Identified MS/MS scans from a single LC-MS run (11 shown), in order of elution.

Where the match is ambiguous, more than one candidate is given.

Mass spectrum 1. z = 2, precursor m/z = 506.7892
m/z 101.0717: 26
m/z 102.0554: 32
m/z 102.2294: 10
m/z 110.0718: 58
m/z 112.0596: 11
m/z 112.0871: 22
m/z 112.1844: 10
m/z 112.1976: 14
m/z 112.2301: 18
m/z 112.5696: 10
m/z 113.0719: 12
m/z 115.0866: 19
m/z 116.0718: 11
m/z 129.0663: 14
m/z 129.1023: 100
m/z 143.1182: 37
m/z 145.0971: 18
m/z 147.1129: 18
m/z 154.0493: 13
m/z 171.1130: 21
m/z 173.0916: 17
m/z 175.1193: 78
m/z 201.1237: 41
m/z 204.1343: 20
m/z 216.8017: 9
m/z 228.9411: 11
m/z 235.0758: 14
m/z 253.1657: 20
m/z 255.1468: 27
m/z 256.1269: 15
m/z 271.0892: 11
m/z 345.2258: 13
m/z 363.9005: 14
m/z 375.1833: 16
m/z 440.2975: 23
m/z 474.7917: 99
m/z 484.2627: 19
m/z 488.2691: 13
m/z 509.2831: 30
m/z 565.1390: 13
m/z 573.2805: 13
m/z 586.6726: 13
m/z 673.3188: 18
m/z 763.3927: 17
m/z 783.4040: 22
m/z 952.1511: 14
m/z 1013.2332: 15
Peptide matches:
  VALRPGM[+15.9949]PR, 90%
Molecular formula: C43H77N15O11S; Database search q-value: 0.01
Peaks accounted for:
112.0871	imm. R-NH3
143.1182	a2+
171.1130	b2+
175.1193	y1+
255.1468	y2-NH3+
440.2975	b4+
474.7917	precursor-CH4SO++
509.2831	y5-CH4SO+
573.2805	y5+

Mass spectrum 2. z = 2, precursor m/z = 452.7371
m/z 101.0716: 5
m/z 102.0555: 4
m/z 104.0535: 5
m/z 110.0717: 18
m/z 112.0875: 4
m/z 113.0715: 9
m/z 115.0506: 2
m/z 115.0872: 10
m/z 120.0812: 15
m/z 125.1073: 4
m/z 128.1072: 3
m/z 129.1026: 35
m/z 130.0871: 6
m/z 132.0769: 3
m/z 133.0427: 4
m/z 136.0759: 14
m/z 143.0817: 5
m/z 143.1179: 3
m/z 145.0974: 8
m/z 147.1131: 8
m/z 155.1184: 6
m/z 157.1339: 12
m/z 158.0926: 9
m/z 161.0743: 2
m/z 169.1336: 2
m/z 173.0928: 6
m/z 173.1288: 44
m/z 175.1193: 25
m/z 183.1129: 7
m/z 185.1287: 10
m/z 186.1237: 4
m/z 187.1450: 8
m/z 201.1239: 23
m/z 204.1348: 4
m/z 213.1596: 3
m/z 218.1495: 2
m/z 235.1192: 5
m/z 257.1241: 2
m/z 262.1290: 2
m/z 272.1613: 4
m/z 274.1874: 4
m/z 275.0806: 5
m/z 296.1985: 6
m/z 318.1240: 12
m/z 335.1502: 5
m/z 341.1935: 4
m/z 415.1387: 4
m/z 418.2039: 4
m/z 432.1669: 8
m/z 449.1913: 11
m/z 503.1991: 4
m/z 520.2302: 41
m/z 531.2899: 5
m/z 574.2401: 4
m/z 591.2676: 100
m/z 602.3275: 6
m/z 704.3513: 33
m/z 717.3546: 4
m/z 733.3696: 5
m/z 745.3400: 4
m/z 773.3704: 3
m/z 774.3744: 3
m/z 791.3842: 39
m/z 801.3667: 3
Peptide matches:
  LSIAANC[+57.0215]R, 99%
Molecular formula: C36H65N13O12S; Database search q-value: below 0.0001
Peaks accounted for:
112.0875	imm. R-NH3
115.0872	internal-AA-CO
133.0427	imm. C(cam)
143.0817	internal-AA
157.1339	internal-IA-CO
158.0926	y1-NH3+
173.1288	a2+
175.1193	y1+
183.1129	b2-H2O+
185.1287	internal-IA
201.1239	b2+
257.1241	internal-AAN
272.1613	internal-SIA
275.0806	internal-NC[+57.0215]
296.1985	b3-H2O+
318.1240	y2-NH3+
335.1502	y2+
432.1669	y3-NH3+
449.1913	y3+
503.1991	y4-NH3+
520.2302	y4+
574.2401	y5-NH3+
591.2676	y5+
704.3513	y6+
773.3704	y7-H2O+
791.3842	y7+

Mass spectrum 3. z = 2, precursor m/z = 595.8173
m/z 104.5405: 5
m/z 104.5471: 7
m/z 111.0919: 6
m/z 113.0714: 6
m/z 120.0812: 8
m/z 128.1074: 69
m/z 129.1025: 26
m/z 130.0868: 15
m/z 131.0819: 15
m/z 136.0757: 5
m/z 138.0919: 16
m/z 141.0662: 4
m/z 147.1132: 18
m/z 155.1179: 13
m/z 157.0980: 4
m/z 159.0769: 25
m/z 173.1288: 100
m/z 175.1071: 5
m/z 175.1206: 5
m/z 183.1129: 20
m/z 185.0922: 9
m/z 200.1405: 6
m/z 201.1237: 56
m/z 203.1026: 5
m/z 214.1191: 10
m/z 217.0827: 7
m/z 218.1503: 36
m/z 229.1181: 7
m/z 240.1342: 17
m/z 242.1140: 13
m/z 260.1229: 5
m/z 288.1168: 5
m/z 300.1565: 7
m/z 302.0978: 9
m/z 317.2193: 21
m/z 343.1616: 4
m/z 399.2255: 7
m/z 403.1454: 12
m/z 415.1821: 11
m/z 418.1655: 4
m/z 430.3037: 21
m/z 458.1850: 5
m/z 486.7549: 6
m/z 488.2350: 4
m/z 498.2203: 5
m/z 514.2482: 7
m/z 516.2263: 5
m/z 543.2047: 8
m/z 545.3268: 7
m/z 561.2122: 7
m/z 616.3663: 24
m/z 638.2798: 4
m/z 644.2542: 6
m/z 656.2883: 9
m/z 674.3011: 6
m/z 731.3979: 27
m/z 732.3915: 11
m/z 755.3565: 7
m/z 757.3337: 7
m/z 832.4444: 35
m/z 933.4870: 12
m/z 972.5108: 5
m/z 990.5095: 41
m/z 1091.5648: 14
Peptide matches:
  VTGTTDADLVAK, 99%
Molecular formula: C50H87N13O20; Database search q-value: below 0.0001
Peaks accounted for:
129.1025	y1-H2O+
130.0868	y1-NH3+
131.0819	internal-TG-CO
141.0662	internal-TG-H2O
147.1132	y1+
159.0769	internal-TG
173.1288	a2+
175.1071	internal-TT-CO
183.1129	b2-H2O+
185.0922	internal-TT-H2O
200.1405	y2-H2O+
201.1237	b2+
203.1026	internal-TT
217.0827	internal-TD
218.1503	y2+
229.1181	internal-DL
240.1342	b3-H2O+
242.1140	internal-TGT-H2O
260.1229	internal-TGT
300.1565	internal-ADL
302.0978	internal-DAD
317.2193	y3+
399.2255	internal-ADLV
403.1454	internal-TDAD
415.1821	internal-DADL
430.3037	y4+
486.7549	y10-H2O++
545.3268	y5+
616.3663	y6+
731.3979	y7+
832.4444	y8+
933.4870	y9+
972.5108	y10-H2O+
990.5095	y10+
1091.5648	y11+

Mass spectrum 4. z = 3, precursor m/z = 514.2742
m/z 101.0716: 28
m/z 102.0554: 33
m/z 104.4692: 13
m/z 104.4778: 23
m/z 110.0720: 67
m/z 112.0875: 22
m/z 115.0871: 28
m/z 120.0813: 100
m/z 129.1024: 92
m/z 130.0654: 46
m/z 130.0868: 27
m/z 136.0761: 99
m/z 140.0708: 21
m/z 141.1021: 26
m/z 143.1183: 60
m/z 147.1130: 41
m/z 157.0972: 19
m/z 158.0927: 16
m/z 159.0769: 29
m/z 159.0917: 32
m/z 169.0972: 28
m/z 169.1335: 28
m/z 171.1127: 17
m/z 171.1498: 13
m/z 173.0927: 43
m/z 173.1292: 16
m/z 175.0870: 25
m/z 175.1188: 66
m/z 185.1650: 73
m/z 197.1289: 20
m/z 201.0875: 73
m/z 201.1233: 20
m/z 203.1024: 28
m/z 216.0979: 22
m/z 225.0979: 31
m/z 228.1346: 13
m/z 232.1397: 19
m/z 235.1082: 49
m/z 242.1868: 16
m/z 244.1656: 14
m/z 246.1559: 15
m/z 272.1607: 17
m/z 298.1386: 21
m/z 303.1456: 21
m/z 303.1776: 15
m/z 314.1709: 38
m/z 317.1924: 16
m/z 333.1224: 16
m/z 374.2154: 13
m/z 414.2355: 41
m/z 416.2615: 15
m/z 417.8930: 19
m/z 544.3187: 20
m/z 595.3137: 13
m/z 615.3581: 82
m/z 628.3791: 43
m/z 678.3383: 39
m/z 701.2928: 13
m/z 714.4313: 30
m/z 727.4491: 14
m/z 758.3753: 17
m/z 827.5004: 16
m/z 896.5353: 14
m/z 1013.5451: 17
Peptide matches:
  TESHVM[+15.9949]LVDLRPK, 90%
Molecular formula: C66H113N19O21S; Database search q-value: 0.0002
Peaks accounted for:
102.0554	imm. E
110.0720	imm. H
112.0875	imm. R-NH3
129.1024	y1-H2O+
130.0868	y1-NH3+
147.1130	y1+
203.1024	a2+
244.1656	y2+
628.3791	y5+
701.2928	b6+
727.4491	y6+

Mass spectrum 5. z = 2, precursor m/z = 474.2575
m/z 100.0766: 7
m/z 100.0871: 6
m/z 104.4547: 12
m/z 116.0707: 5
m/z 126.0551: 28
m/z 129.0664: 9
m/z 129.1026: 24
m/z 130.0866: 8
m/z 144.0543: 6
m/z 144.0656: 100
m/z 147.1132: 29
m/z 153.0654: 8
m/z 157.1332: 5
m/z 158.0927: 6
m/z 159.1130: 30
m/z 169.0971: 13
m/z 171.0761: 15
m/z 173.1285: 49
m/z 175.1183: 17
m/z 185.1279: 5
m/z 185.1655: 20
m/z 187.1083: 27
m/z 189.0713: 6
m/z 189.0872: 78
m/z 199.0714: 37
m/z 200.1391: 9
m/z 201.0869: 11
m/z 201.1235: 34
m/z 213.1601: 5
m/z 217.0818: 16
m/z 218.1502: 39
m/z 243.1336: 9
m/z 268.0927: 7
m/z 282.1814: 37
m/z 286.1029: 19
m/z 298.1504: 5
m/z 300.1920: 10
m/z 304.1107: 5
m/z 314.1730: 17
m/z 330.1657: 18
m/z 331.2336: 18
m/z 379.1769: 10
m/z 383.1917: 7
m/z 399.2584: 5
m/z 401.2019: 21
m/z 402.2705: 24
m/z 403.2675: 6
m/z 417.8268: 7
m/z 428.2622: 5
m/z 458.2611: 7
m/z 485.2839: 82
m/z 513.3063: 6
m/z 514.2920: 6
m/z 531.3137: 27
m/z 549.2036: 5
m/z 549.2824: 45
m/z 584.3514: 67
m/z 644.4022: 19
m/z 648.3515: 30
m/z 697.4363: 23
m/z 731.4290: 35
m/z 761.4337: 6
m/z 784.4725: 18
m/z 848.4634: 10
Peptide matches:
  DTSLEALAK, 99%
Molecular formula: C40H70N10O16; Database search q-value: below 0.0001
Peaks accounted for:
129.1026	y1-H2O+
130.0866	y1-NH3+
147.1132	y1+
189.0872	a2+
199.0714	b2-H2O+
200.1391	y2-H2O+
201.1235	y2-NH3+
217.0818	b2+
218.1502	y2+
286.1029	b3-H2O+
304.1107	b3+
314.1730	internal-LEA
330.1657	internal-SLE
331.2336	y3+
401.2019	internal-SLEA
402.2705	y4+
513.3063	y5-H2O+
514.2920	y5-NH3+
531.3137	y5+
644.4022	y6+
731.4290	y7+
Apparently also in the isolation window: VSIVGIGM[+15.9949]R (2+), giving y1+ 175.1183, b2+ 187.1083, b3+ 300.1920, y3+ 379.1769, b4+ 399.2584, y5+ 549.2824, y6+ 648.3515, y7+ 761.4337, y8+ 848.4634

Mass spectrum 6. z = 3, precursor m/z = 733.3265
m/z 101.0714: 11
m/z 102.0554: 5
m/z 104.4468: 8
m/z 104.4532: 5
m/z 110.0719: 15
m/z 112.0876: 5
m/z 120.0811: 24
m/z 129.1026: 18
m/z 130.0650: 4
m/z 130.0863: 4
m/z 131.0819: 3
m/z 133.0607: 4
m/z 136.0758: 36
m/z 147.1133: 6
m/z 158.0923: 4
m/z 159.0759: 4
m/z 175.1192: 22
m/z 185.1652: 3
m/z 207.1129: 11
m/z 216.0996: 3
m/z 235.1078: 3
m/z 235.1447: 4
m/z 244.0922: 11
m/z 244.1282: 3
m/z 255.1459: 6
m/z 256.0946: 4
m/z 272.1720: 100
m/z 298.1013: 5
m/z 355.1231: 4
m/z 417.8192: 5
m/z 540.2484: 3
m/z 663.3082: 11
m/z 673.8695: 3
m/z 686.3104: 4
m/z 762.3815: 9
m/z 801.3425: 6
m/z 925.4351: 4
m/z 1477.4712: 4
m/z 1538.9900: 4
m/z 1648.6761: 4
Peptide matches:
  KDQDAQDQADGTYVFEDPR, 90%
Molecular formula: C92H136N26O37; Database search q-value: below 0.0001
Peaks accounted for:
101.0714	imm. Q
102.0554	imm. E
112.0876	imm. R-NH3
120.0811	imm. F
131.0819	internal-GT-CO
136.0758	imm. Y
158.0923	y1-NH3+
159.0759	internal-GT
175.1192	y1+
216.0996	internal-DQ-CO
235.1078	b4-H2O++
244.0922	internal-DQ
244.1282	b2+
255.1459	y2-NH3+
272.1720	y2+
540.2484	b5-H2O+
663.3082	y5+
686.3104	b6+
762.3815	y6+
801.3425	b7+
925.4351	y7+

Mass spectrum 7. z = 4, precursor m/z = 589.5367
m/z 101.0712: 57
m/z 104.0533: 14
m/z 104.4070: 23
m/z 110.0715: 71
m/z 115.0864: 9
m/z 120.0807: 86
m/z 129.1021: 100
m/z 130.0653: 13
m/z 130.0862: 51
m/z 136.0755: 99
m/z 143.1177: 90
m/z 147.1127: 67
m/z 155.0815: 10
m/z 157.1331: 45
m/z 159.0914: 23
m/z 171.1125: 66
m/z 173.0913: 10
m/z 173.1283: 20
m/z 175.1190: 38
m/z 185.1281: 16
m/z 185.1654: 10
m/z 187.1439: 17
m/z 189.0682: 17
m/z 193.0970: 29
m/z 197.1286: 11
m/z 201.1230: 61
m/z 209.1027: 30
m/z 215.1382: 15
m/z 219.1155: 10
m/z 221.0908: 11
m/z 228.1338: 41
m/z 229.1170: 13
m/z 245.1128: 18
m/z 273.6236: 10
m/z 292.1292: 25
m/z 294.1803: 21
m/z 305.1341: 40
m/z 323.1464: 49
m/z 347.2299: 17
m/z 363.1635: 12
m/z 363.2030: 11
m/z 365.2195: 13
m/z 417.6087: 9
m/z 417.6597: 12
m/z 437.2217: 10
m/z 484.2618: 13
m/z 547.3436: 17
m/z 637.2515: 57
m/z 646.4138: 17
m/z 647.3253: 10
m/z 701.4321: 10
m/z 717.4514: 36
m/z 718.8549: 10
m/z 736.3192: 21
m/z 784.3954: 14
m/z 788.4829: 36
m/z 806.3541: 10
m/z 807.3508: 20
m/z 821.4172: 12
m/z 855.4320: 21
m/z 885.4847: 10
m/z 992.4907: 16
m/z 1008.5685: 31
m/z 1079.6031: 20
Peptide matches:
  HANPC[+57.0215]GVAIGDGTLHAYQQAFK, 99%
Molecular formula: C103H155N31O31S; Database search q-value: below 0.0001
Peaks accounted for:
101.0712	imm. Q
110.0715	imm. H
120.0807	imm. F
129.1021	y1-H2O+
130.0862	y1-NH3+
136.0755	imm. Y
147.1127	y1+
209.1027	b2+
228.1338	internal-GVA
294.1803	y2+
305.1341	b3-H2O+
323.1464	b3+
363.1635	internal-AYQ
365.2195	y3+
637.2515	b6+
736.3192	b7+
784.3954	y6+
807.3508	b8+
855.4320	y7+
992.4907	y8+

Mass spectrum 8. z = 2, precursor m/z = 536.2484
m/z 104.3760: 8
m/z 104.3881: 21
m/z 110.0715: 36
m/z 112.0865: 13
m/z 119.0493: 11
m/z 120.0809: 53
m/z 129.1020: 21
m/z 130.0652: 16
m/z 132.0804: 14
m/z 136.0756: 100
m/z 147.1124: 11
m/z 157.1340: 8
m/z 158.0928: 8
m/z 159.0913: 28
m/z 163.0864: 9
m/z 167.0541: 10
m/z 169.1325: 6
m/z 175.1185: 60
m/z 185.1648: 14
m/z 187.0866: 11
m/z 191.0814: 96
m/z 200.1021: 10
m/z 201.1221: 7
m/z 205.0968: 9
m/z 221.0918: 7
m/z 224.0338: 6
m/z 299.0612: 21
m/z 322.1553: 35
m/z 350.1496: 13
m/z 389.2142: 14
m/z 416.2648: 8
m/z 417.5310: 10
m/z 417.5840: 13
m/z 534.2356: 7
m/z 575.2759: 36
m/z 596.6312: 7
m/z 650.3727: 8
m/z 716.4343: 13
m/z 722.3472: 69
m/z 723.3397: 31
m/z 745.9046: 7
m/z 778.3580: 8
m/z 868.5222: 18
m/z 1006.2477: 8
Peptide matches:
  YWFGEVDR, 99%
Molecular formula: C51H66N12O14; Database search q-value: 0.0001
Peaks accounted for:
112.0865	imm. R-NH3
120.0809	imm. F
136.0756	imm. Y
158.0928	y1-NH3+
159.0913	imm. W
175.1185	y1+
205.0968	internal-FG
322.1553	a2+
350.1496	b2+
389.2142	y3+
575.2759	y5+
722.3472	y6+

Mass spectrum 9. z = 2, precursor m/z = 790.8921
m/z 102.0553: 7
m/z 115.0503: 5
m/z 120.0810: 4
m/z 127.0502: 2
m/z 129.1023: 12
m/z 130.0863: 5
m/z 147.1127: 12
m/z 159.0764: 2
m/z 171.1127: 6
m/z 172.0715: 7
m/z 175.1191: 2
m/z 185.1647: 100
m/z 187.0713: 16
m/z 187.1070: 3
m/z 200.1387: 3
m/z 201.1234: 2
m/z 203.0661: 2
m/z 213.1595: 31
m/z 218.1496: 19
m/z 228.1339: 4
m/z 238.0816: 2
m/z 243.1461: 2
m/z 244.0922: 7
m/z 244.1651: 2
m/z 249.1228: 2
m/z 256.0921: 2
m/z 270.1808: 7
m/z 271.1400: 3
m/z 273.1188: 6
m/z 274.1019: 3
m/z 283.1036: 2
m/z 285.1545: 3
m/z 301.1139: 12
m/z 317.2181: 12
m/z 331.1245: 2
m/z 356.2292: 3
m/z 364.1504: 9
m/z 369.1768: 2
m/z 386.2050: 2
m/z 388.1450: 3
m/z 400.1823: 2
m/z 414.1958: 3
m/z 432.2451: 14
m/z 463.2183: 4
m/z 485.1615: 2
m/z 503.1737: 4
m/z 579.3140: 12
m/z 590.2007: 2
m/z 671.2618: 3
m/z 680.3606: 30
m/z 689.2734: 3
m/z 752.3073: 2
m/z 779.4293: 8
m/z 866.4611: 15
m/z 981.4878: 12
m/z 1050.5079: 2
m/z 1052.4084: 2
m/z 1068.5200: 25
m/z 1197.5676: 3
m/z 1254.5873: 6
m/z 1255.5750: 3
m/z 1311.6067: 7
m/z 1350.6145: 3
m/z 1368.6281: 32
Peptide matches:
  VLGGGESDSVTFDVAK, 99%
Molecular formula: C68H109N17O26; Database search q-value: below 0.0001
Peaks accounted for:
102.0553	imm. E
115.0503	internal-GG
120.0810	imm. F
129.1023	y1-H2O+
130.0863	y1-NH3+
147.1127	y1+
159.0764	internal-GE-CO
171.1127	internal-LG
172.0715	internal-GGG
185.1647	a2+
187.0713	internal-GE
187.1070	internal-SV
200.1387	y2-H2O+
201.1234	y2-NH3+
203.0661	internal-SD
213.1595	b2+
218.1496	y2+
228.1339	internal-LGG
244.0922	internal-GGE
249.1228	internal-TF
256.0921	internal-GES-H2O
270.1808	b3+
274.1019	internal-GES
285.1545	internal-LGGG
301.1139	internal-GGGE
317.2181	y3+
331.1245	internal-GGES
364.1504	internal-TFD
432.2451	y4+
463.2183	internal-VTFD
579.3140	y5+
680.3606	y6+
779.4293	y7+
866.4611	y8+
981.4878	y9+
1050.5079	y10-H2O+
1068.5200	y10+
1197.5676	y11+
1254.5873	y12+
1311.6067	y13+
1350.6145	y14-H2O+
1368.6281	y14+

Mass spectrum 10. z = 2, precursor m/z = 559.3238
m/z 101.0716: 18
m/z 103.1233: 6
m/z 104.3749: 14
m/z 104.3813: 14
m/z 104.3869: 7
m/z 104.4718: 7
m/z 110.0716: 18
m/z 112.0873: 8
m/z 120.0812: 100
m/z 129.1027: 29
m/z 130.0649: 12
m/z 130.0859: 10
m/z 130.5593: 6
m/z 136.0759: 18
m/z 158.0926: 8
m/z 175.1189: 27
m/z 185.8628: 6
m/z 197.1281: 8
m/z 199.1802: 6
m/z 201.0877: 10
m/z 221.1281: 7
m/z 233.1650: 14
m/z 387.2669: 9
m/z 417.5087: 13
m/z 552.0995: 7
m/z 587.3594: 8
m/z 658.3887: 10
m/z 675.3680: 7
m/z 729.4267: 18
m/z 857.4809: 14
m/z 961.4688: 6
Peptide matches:
  FLQAAAELVR, 99%
Molecular formula: C51H84N14O14; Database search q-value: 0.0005
Peaks accounted for:
101.0716	imm. Q
112.0873	imm. R-NH3
120.0812	imm. F
158.0926	y1-NH3+
175.1189	y1+
201.0877	internal-AE
233.1650	a2+
387.2669	y3+
587.3594	y5+
658.3887	y6+
729.4267	y7+
857.4809	y8+

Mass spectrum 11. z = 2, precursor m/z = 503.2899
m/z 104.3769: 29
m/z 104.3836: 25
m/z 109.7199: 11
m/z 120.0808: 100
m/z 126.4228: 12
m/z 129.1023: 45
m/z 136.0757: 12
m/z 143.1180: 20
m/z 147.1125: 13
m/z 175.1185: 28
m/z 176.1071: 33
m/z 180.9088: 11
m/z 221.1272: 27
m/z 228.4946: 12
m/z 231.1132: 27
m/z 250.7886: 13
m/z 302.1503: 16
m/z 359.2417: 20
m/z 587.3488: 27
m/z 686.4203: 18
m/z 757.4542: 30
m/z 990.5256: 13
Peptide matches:
  FTAVIDALR, 99%
Molecular formula: C46H76N12O13; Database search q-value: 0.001
Peaks accounted for:
120.0808	imm. F
175.1185	y1+
221.1272	a2+
231.1132	b2-H2O+
302.1503	b3-H2O+
359.2417	y3+
587.3488	y5+
686.4203	y6+
757.4542	y7+

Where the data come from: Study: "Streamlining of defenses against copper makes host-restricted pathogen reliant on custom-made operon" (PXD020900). Sample origin: Bordetella bronchiseptica. Recorded for this sample: material: cells; medium: Stainer-Scholte medium. Enzyme used for proteolysis: trypsin. The spectra were recorded on Q Exactive.